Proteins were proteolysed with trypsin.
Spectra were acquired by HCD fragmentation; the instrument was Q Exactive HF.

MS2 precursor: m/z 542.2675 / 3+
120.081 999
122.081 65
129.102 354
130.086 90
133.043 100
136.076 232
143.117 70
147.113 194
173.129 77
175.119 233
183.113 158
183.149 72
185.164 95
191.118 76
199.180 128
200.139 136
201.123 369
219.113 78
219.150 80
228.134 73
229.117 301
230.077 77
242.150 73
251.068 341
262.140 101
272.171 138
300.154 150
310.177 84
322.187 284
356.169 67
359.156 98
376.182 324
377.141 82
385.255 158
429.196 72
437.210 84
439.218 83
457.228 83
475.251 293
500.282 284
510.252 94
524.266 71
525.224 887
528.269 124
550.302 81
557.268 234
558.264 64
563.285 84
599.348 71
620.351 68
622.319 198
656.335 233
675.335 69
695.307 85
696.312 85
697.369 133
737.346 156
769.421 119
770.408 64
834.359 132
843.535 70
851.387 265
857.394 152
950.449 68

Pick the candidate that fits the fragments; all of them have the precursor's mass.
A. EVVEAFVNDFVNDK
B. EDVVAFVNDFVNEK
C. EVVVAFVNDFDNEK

Answer: A (EVVEAFVNDFVNDK).

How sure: 99%
Fragment assignments: 147.113 = y1, 262.140 = y2, 376.182 = y3, 475.251 = y4, 622.319 = y5, 737.346 = y6, 851.387 = y7, 950.449 = y8, 229.117 = b2, 457.228 = b4, 528.269 = b5, 675.335 = b6, 129.102 = y1-H2O, 130.086 = y1-NH3, 359.156 = y3-NH3, 834.359 = y7-NH3, 310.177 = b3-H2O, 439.218 = b4-H2O, 510.252 = b5-H2O, 201.123 = a2, 300.154 = internal VEA, 120.081 = imm(F)
Probably mixed in: IRDGDVLC(+57.02)FIDFR [z=3] - 175.119 = y1, 322.187 = y2, 437.210 = y3, 550.302 = y4, 557.268 = b5, 656.335 = b6, 697.369 = y5, 769.421 = b7, 857.394 = y6